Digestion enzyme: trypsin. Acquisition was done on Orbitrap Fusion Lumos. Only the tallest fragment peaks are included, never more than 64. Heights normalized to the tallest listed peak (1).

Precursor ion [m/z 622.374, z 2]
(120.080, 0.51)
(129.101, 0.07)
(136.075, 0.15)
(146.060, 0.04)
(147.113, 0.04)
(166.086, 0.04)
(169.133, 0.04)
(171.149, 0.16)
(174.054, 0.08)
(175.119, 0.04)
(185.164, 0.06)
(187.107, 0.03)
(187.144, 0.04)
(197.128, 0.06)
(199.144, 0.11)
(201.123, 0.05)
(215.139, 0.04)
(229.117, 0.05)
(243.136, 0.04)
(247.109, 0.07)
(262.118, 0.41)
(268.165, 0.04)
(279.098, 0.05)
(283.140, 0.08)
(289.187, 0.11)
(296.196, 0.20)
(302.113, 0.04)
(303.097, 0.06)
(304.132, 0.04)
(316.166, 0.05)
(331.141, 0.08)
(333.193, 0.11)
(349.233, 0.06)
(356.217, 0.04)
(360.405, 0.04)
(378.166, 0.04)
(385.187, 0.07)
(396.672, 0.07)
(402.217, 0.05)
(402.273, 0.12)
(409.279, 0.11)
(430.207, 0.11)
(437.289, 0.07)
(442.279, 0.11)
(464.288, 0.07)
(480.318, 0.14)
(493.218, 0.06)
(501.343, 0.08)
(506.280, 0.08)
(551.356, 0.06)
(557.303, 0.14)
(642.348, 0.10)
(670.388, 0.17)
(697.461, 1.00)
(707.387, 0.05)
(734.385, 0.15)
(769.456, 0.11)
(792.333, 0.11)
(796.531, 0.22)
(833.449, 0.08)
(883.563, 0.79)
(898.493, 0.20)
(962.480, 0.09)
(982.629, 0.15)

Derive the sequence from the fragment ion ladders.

For the precursor at m/z 622.374 in charge state 2+, the neutral mass is 1242.733 Da.

y ladder, starting at 19.018 for water plus a proton, read from the C-terminus:
y1 147.113: +128.095 = K
y3 289.187: +142.074 = a gap consistent with A + A
y4 402.273: +113.086 = L/I
y5 501.343: +99.070 = V
y7 697.461: +196.118 = maybe P + V; order not shown
y8 796.531: +99.070 = V
y9 883.563: +87.032 = S
y10 982.629: +99.066 = V
Remainder from the last y ion to MH+: 261.11 = maybe F + N; order not shown

What the steps support is {261.11}VSV{196.118}VL{142.074}K; they leave the rest open. Each L may be isoleucine.

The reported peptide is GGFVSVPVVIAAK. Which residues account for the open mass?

261.11: GGF, 261.111 by calculation
196.118: PV, 196.121 by calculation
142.074: AA, 142.074 by calculation
Peptide mass: 1242.734 Da (calculated).

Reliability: 0.99
Ions assigned:
- immonium F, 120.08
- y1-H2O, 129.10
- y1, 147.11
- int VP-CO, 169.13
- int VV-CO, 171.15
- int VS, 187.11
- int VP, 197.13
- int VV, 199.14
- y2-NH3, 201.12
- b3, 262.12
- y3, 289.19
- int VPV, 296.20
- y7++, 349.23
- y4, 402.27
- int PVVI, 409.28
- b5-H2O, 430.21
- y9++, 442.28
- int PVVIA, 480.32
- y5, 501.34
- int PVVIAA, 551.36
- y7, 697.46
- y8, 796.53
- y9, 883.56
- y10, 982.63